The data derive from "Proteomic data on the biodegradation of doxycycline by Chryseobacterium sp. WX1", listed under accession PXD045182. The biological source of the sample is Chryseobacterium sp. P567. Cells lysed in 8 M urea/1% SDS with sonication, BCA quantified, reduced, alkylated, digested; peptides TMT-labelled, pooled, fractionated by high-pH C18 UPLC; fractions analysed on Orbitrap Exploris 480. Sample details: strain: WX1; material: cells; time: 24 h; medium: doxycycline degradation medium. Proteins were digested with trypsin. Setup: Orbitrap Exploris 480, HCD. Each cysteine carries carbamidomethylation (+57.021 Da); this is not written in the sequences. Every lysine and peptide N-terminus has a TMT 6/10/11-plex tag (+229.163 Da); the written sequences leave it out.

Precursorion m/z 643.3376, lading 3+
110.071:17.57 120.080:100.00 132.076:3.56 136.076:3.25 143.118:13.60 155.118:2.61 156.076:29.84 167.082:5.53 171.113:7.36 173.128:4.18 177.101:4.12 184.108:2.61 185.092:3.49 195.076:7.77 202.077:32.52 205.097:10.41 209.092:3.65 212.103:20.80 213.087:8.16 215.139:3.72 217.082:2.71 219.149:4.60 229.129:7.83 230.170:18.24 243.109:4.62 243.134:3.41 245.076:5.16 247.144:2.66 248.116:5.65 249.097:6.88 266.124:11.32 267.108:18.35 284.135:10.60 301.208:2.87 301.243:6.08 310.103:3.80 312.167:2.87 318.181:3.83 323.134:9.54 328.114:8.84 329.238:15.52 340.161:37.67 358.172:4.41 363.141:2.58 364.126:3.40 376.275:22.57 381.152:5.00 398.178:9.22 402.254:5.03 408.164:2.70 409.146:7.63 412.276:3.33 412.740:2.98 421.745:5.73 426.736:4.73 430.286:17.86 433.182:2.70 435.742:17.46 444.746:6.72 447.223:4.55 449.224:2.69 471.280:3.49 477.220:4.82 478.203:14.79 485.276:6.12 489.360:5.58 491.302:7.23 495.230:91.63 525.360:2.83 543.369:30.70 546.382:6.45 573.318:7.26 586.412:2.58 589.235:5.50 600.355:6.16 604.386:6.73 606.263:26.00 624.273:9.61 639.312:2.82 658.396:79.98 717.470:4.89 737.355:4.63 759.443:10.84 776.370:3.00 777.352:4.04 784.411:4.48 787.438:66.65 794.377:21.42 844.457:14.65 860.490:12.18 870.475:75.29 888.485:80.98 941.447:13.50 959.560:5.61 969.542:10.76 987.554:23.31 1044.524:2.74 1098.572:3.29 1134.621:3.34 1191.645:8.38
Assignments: 156.076 y1, 284.135 y2, 398.178 y3, 495.230 y4, 248.116 y4(2+), 624.273 y5, 737.355 y6, 794.377 y7, 941.447 y8, 329.238 b1, 430.286 b2, 543.369 b3, 658.396 b4, 787.438 b5, 888.485 b6, 987.554 b7, 1134.621 b8, 1191.645 b9, 266.124 y2-18, 267.108 y2-17, 381.152 y3-17, 477.220 y4-18, 478.203 y4-17, 606.263 y5-18, 776.370 y7-18, 777.352 y7-17, 412.276 b2-18, 525.360 b3-18, 870.475 b6-18, 969.542 b7-18, 301.243 a1, 759.443 a5, 860.490 a6, 959.560 a7, 143.118 internal-GI-28, 171.113 internal-GI, 177.101 internal-FG-28, 184.108 internal-PN-28, 205.097 internal-FG, 212.103 internal-PN, 215.139 internal-TL, 217.082 internal-DE-28, 219.149 internal-VF-28, 243.109 internal-NQ, 243.134 internal-IE, 245.076 internal-DE, 247.144 internal-VF, 318.181 internal-FGI, 340.161 internal-PNQ, 447.223 internal-FGIE, 110.071 imm H, 120.080 imm F, 230.170 whole tag
Candidates:
1) VTLDETVFGIEPNQH (0.99)
Elemental formula: C83[13C]4H135N20[15N]O28 | Precursor mass error: +1.0 ppm | Intensity explained: 77% | Bond coverage: 14 of 14 | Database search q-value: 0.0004 | Neutral mass: 1926.991 Da | Residues whose order the peaks leave open: none